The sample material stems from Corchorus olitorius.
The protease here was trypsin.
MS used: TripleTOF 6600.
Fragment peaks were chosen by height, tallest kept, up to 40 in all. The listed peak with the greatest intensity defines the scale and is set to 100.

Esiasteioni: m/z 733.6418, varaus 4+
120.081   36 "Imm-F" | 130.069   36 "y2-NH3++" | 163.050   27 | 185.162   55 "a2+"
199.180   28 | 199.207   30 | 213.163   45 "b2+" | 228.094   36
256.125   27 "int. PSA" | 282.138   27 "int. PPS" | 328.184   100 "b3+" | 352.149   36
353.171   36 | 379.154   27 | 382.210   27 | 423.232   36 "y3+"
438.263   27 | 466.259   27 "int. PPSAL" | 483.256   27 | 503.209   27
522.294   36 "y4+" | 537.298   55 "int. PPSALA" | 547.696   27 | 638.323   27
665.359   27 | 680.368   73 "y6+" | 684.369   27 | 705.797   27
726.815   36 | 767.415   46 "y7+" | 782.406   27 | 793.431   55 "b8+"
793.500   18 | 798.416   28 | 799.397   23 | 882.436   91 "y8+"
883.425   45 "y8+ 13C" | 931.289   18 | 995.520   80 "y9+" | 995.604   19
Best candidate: IVDIPPSALAFNPTTGAGTIIDSGTVFTR
P(correct): 90%
Modified residues: none
Bond coverage: 9 of 28
Protein: Peptidase A1 (COLO4_20668, A0A1R3IXS2)
Taxon: Corchorus olitorius
Order not fixed by the main ion series: I1-V2, I4-A8, L9-I20, G24-T25, F27-R29